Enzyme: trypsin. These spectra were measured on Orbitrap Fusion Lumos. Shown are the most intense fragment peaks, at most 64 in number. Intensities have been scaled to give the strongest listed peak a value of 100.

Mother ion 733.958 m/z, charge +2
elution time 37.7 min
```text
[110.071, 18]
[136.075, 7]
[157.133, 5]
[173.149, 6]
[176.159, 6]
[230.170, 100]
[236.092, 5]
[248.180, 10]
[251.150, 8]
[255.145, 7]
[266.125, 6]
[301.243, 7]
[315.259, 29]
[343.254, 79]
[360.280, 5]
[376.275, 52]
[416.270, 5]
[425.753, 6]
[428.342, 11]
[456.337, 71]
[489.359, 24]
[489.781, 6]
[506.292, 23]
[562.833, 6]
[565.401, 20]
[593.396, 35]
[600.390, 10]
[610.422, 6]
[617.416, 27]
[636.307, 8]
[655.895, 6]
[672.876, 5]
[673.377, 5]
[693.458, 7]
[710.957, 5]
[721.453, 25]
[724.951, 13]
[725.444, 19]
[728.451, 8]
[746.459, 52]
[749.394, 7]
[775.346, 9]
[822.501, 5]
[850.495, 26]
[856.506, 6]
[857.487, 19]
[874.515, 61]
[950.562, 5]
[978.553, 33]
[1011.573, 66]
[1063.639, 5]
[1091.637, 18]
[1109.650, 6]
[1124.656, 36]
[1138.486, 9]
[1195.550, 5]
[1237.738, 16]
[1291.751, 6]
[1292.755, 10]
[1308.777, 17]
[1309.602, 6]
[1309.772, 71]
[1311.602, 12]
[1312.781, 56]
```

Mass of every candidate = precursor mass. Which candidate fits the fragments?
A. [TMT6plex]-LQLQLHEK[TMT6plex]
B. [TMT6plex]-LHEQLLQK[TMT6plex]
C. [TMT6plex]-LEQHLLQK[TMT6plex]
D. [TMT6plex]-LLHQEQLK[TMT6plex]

D

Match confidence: 0.99
Fragment assignments: Imm-H at 110.071, whole tag at 230.170, internal LH at 251.150, internal HQ at 266.125, a1 at 315.259, b1 at 343.254, y1 at 376.275, b5^2+ at 425.753, a2 at 428.342, b2 at 456.337, y2 at 489.359, b6^2+ at 489.781, y6^2+ at 506.292, y7^2+ at 562.833, a3 at 565.401, b3 at 593.396, y3-NH3 at 600.390, y3 at 617.416, a4 at 693.458, b4 at 721.453, precursor-H2O^2+ at 724.951, precursor-NH3^2+ at 725.444, y4-H2O at 728.451, y4 at 746.459, a5 at 822.501, b5 at 850.495, y5-H2O at 856.506, y5-NH3 at 857.487, y5 at 874.515, a6 at 950.562, b6 at 978.553, y6 at 1011.573, a7 at 1063.639, b7 at 1091.637, y7 at 1124.656